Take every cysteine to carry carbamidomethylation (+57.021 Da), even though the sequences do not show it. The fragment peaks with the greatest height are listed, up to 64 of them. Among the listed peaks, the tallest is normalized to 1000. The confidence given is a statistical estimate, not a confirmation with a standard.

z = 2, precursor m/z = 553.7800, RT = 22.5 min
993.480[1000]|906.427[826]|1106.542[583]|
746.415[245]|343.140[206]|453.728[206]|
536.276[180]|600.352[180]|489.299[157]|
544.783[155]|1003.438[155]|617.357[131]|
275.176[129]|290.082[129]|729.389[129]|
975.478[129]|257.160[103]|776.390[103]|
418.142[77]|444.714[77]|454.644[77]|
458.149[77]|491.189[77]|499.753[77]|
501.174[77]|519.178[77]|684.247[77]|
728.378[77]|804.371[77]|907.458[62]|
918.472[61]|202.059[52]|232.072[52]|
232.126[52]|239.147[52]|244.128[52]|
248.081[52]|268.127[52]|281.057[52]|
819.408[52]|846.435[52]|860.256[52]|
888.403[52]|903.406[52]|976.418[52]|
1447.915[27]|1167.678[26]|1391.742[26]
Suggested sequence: ISCEQTLQK (99%)
Modified residues: only the fixed ones | Elemental formula: C45H79N13O17S | Theoretical neutral mass: 1105.5438 Da | Precursor error: +1.5 ppm | Explained intensity: 58% | Cleavages seen: 6 of 8 | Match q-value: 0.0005 | Neutral mass: 1105.545 Da
Peak labels: 993.480 y8; 906.427 y7; 746.415 y6; 343.140 b3-H2O; 453.728 y7 2+; 600.352 y5-NH3; 489.299 y4; 544.783 p-H2O 2+; 617.357 y5; 275.176 y2; 290.082 int. CE; 729.389 y6-NH3; 975.478 y8-H2O; 418.142 int. CEQ; 444.714 y7-H2O 2+

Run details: Organism(s): Oncorhynchus mykiss. Recorded for this sample: material: posterior intestinal mucosa; treatment: mock exposure (sterile tryptic soya broth); time: 3 days post exposure; extract: FASP tryptic digest. Digested with trypsin. Acquisition instrument: TripleTOF 5600.